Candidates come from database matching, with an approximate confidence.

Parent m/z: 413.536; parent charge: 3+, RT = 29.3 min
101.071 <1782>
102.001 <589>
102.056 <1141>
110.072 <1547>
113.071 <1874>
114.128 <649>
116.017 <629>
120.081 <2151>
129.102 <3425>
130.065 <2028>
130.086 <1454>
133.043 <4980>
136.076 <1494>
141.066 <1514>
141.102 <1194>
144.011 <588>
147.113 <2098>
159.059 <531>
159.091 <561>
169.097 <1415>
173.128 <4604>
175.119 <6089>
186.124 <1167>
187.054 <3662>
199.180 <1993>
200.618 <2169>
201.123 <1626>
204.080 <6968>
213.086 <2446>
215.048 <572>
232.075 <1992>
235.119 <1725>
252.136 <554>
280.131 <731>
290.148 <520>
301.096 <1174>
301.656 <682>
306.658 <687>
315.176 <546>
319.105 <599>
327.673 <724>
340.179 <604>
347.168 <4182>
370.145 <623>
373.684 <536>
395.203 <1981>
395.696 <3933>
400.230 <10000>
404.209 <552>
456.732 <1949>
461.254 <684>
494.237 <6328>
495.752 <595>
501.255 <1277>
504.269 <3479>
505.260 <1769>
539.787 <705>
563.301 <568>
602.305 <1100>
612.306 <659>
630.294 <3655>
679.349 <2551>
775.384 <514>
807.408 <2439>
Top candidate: C[Carbamidomethyl]ASLQK[Carbamidomethyl]FGDR (0.90)
Theoretical neutral mass: 1237.5874 Da; Order not shown by the fragments: none
Assigned peaks:
mz,ion
101.071,Imm-Q
120.081,Imm-F
133.043,a1
173.128,int(SL-CO)
175.119,y1
201.123,int(SL)
204.080,a2
232.075,b2
290.148,y2
301.096,b3-H2O
319.105,b3
340.179,y5(2+)
347.168,y3
395.203,y6-H2O(2+)
395.696,y6-NH3(2+)
404.209,y6(2+)
461.254,int(QK[Carbamidomethyl]F)
494.237,y4
495.752,y8-NH3(2+)
504.269,y8(2+)
539.787,y9(2+)
679.349,y5
807.408,y6

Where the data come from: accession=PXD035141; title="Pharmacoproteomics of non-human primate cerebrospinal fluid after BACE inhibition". Sampled organism(s): Macaca mulatta. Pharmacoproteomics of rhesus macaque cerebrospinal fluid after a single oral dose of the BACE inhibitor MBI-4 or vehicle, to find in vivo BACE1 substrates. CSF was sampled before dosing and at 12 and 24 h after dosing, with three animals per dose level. Sample conditions: material: cerebrospinal fluid. The protease used was trypsin. Fragment spectra were generated by HCD and measured on Q Exactive.